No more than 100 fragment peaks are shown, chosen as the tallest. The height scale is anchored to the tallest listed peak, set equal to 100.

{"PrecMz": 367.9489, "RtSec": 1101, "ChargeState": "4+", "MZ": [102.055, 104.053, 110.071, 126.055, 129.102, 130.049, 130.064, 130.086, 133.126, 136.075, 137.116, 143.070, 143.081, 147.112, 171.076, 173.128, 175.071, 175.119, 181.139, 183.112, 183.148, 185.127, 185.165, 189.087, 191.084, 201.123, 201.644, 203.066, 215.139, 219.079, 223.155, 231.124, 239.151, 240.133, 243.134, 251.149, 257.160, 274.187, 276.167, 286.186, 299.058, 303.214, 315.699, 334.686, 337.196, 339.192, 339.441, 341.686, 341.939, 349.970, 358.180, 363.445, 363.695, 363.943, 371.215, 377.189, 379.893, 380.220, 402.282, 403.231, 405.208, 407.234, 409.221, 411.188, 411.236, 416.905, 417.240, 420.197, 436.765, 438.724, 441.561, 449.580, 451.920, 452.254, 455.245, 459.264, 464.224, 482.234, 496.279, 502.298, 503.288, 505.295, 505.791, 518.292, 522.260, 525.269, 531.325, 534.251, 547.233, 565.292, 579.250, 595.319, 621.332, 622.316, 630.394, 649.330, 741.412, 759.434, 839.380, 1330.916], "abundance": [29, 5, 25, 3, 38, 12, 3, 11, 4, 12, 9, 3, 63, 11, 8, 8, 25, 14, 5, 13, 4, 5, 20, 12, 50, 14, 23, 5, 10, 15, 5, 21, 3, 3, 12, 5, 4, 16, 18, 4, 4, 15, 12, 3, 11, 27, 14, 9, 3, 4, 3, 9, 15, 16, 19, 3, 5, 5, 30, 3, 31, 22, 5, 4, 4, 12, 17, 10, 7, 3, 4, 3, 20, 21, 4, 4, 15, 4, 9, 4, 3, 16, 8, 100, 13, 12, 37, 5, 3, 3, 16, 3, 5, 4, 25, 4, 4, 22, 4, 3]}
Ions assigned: y1 at 147.112 | y2 at 303.214 | y3 at 402.282 | y3++ at 201.644 | y4 at 531.325 | y5 at 630.394 | y5++ at 315.699 | y6 at 759.434 | y6++ at 380.220 | y7++ at 436.765 | y8++ at 505.295 | y8+++ at 337.196 | y9+++ at 379.893 | y11+++ at 451.920 | y11++++ at 339.192 | b2 at 203.066 | b7 at 839.380 | b7++ at 420.197 | b9++ at 534.251 | b11+++ at 441.561 | y1-H2O at 129.102 | y1-NH3 at 130.086 | y2-NH3 at 286.186 | y4-H2O++ at 257.160 | y6-H2O at 741.412 | y6-H2O++ at 371.215 | y8-H2O++ at 496.279 | b5-H2O at 579.250 | b7-H2O++ at 411.188 | a2 at 175.071 | precursor-H2O++++ at 363.445 | precursor-NH3++++ at 363.695 | internal SEKH at 482.234 | imm(E) at 102.055 | imm(H) at 110.071 | y11++++ M+1 at 339.441 | precursor-NH3++++ M+1 at 363.943 | y11+++ M+1 at 452.254
Call: DSEKHIEVEVRK
How sure: 99%
Next best: n/a
Calculated mass: 1467.7682 Da; Precursor mass error: -1.1 ppm; Cleavages seen: 11 of 11; Organism: Homo sapiens; Neutral mass: 1467.766 Da; Order not shown by the fragments: none

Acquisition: Material from Homo sapiens was analysed. Sample conditions: extract: whole proteome; method: triplex SILAC (light/medium/heavy), basic reversed-phase fractionation, Q Exactive; silac mix: light lenalidomide 1 uM, medium lenalidomide 10 uM, heavy DMSO; fraction: 08. Protease for the digest: trypsin. How were the ions fragmented? By HCD.